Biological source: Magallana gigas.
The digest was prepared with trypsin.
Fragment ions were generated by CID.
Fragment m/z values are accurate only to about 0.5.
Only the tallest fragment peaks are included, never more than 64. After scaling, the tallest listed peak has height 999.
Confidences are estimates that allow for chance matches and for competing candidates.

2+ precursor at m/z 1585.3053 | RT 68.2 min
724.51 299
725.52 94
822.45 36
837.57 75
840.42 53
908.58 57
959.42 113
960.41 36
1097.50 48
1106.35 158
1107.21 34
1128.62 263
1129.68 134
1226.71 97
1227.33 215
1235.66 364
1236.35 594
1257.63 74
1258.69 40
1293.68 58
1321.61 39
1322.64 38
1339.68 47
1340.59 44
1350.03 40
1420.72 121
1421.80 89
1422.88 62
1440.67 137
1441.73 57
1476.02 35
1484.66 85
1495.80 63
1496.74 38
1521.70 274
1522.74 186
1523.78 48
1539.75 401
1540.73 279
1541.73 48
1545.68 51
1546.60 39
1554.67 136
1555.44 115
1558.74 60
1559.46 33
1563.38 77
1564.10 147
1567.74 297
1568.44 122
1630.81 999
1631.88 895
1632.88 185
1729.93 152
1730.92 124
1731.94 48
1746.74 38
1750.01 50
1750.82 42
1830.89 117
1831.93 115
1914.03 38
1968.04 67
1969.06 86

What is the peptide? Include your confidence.
TTGIVLDSGDGVSHTVPIYEGYALPHAIMR, probability 99%

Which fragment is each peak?
1630.81: y14 | 1631.88: y14 isotope | 1539.75: b16 | 1235.66: y23(2+) | 724.51: y6 | 1540.73: b16 isotope | 1521.70: b16-H2O | 1128.62: y10 | 1522.74: b16-H2O isotope | 1106.35: y20(2+) | 1729.93: y15 | 1440.67: b15 | 1129.68: y10 isotope | 1730.92: y15 isotope | 1420.72: y12 | 1830.89: y16 | 1831.93: y16 isotope | 959.42: b10 | 1226.71: y23-H2O(2+) | 725.52: y6 isotope | 1421.80: y12 isotope | 1969.06: y17 isotope | 837.57: y7 | 1257.63: y11 | 1968.04: y17 | 1441.73: b15 isotope | 908.58: y8 | 1750.01: b18 | 1097.50: b12-H2O | 1339.68: b14 | 1340.59: b14 isotope | 1750.82: b18 isotope | 1258.69: y11 isotope | 1321.61: b14-H2O | 960.41: b10 isotope

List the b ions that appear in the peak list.
b10, b14, b15, b16 and b18.

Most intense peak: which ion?
m/z 1630.81 is identified as y14, representing the last 14 residues (PIYEGYALPHAIMR), charge 1+.

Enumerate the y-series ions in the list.
y6, y7, y8, y10, y11, y12, y14, y15, y16, y17, y20 and y23.

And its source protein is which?
Actin (O17320), residues 149 to 178 (shared; other genes: 8).